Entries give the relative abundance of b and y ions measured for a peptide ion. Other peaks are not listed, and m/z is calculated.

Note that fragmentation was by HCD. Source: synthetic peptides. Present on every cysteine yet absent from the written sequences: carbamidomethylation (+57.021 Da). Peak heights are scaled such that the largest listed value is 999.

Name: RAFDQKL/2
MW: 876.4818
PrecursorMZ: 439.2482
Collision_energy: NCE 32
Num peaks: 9
132.102 30 y1
228.146 50 b2
260.197 80 y2
373.701 10 b6++
375.214 110 b3
388.255 20 y3
490.241 999 b4
618.299 370 b5
746.394 60 b6

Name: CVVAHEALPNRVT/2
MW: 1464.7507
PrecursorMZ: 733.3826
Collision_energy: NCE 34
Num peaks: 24
110.071 280 imm(H)
120.066 30 y1
260.106 999 b2
359.175 579 b3
375.235 50 y3
430.212 180 b4
450.251 80 y8++
518.780 420 y9++
554.299 160 y10++
567.271 190 b5
586.331 969 y5
603.833 200 y11++
624.319 180 b11++
653.367 50 y12++
673.854 90 b12++
696.313 240 b6
699.415 290 y6
767.350 200 b7
770.452 789 y7
880.435 190 b8
899.495 859 y8
1036.553 769 y9
1107.591 669 y10
1206.659 400 y11

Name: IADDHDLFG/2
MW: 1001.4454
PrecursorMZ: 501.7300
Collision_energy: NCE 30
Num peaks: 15
185.128 330 b2
223.108 490 y2
300.155 30 b3
334.138 220 b6++
390.680 110 b7++
415.182 10 b4
464.214 20 b8++
552.241 40 b5
588.278 60 y5
667.268 999 b6
703.305 40 y6
780.352 839 b7
818.332 280 y7
889.369 490 y8
927.421 20 b8

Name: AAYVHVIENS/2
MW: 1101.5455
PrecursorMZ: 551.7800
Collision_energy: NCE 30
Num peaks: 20
106.050 430 y1
143.081 519 b2
220.093 529 y2
306.145 250 b3
321.174 60 b6++
349.135 100 y3
377.716 30 b7++
405.213 70 b4
442.237 80 b8++
462.219 40 y4
499.259 360 b9++
542.272 549 b5
641.341 999 b6
698.347 60 y6
754.425 669 b7
797.415 50 y7
883.467 669 b8
960.479 140 y8
997.510 130 b9
1031.516 20 y9

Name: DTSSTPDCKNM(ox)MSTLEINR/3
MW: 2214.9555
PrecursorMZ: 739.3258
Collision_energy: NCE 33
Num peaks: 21
175.119 110 y1
217.082 380 b2
289.162 120 y2
304.114 60 b3
402.246 230 y3
492.194 20 b5
531.289 320 y4
627.242 20 b11++
644.373 250 y5
676.837 50 y11++
745.420 340 y6
756.852 280 y12++
814.365 110 y13++
832.452 579 y7
862.892 999 y14++
913.416 130 y15++
956.932 50 y16++
963.493 280 y8
1000.448 110 y17++
1110.528 50 y9
1224.571 130 y10

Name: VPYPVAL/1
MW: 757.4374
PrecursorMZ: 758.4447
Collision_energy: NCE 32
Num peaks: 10
197.128 829 b2
203.139 80 y2
302.207 40 y3
360.192 270 b3
399.260 999 y4
457.245 260 b4
556.313 130 b5
562.324 170 y5
627.350 120 b6
659.376 160 y6

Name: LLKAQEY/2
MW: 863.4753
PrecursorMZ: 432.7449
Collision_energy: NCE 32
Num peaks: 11
182.081 799 y1
227.175 110 b2
311.124 70 y2
355.270 20 b3
426.307 110 b4
439.182 40 y3
510.219 40 y4
554.366 100 b5
638.314 999 y5
683.409 100 b6
751.398 310 y6

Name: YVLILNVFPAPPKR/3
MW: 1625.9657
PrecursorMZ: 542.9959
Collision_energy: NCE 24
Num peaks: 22
175.119 10 y1
249.163 30 y4++
263.139 340 b2
333.208 80 y6++
376.223 130 b3
406.742 50 y7++
456.277 20 y8++
489.307 50 b4
497.319 80 y4
513.298 80 y9++
568.357 20 y5
569.840 340 y10++
626.382 220 y11++
665.409 480 y6
682.924 999 y12++
716.434 50 b6
732.458 70 y13++
812.478 160 y7
815.503 70 b7
911.546 30 y8
1025.589 10 y9
1138.673 10 y10

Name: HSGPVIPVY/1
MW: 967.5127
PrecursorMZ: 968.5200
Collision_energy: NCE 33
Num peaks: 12
225.098 300 b2
281.150 10 y2
282.120 120 b3
378.202 280 y3
379.172 10 b4
478.241 549 b5
491.286 50 y4
591.325 999 b6
687.408 20 y6
688.378 40 b7
744.429 10 y7
787.446 90 b8